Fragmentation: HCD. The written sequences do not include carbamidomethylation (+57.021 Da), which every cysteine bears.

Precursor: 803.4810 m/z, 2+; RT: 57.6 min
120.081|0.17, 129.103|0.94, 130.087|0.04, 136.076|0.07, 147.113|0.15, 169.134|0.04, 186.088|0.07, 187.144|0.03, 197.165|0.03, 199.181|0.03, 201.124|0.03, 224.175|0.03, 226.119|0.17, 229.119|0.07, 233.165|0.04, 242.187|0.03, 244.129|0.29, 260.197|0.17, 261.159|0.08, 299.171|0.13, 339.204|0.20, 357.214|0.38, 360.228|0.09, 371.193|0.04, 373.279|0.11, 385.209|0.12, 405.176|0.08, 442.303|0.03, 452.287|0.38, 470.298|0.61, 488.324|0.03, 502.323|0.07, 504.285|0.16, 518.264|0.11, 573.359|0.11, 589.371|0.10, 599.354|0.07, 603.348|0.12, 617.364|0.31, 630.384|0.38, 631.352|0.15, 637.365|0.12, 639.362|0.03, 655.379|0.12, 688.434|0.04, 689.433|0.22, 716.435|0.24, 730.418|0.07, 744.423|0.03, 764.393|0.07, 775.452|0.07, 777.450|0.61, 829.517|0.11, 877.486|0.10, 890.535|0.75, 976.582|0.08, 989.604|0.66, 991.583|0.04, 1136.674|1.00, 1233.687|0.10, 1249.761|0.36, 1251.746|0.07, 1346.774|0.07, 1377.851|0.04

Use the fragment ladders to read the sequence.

The precursor ion at m/z 803.4810 carries charge 2+, so its neutral mass is 1604.947 Da.

y ions, from the C-terminus, starting at water plus a proton (19.018):
y1 147.113: +128.095 = K
y2 260.197: +113.084 = L/I
y3 373.279: +113.082 = L/I
y4 502.323: +129.044 = E
y5 573.359: +71.036 = A
y6 630.384: +57.025 = G
y7 777.450: +147.066 = F
y8 890.535: +113.085 = L/I
y9 989.604: +99.069 = V
y10 1136.674: +147.070 = F
y11 1249.761: +113.087 = L/I
y12 1377.851: +128.090 = K
Beyond the last y ion, up to the whole peptide (MH+): 228.10 = a mass that would fit D + L/I, or E + V, or M + P, or N + N

b-ion series, N-terminus onward, starting at 1.007 (a proton):
b2 229.119: +228.112 = a mass that would fit D + L/I, or E + V, or M + P
b3 357.214: +128.095 = K
b4 470.298: +113.084 = L/I
b5 617.364: +147.066 = F
b6 716.435: +99.071 = V
b7 829.517: +113.082 = L/I
b8 976.582: +147.065 = F
b ion 1233.687: +257.105 = a mass that would fit A + W, or E + Q
b ion 1346.774: +113.087 = L/I
Subtract the last b ion from the whole peptide (MH+, less water): 241.17 = a mass that would fit K + L/I

Partial sequence: [gap 228.112]KLFVLFGAELLK. Each L may be isoleucine.

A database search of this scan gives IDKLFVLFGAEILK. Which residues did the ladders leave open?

Gap 228.112 -> ID (228.111)
Its calculated mass is 1604.954 Da, and the precursor gives 1604.947.

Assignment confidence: firm
Fragment ions: 120.081 is immonium F | 129.103 is y1-H2O | 130.087 is y1-NH3 | 147.113 is y1 | 201.124 is a2 | 229.119 is b2 | 233.165 is int(LF-CO) | 242.187 is y2-H2O | 244.129 is int(DK) | 260.197 is y2 | 261.159 is int(LF) | 339.204 is b3-H2O | 357.214 is b3 | 360.228 is int(LFV) | 371.193 is int(GAEI) | 373.279 is y3 | 405.176 is int(FGAE) | 442.303 is a4 | 452.287 is b4-H2O | 470.298 is b4 | 488.324 is int(KLFV) | 502.323 is y4 | 504.285 is int(DKLF) | 573.359 is y5 | 589.371 is a5 | 599.354 is b5-H2O | 617.364 is b5 | 630.384 is y6 | 689.433 is y12++ | 716.435 is b6 | 777.450 is y7 | 829.517 is b7 | 890.535 is y8 | 976.582 is b8 | 989.604 is y9 | 1136.674 is y10 | 1233.687 is b11 | 1249.761 is y11 | 1346.774 is b12 | 1377.851 is y12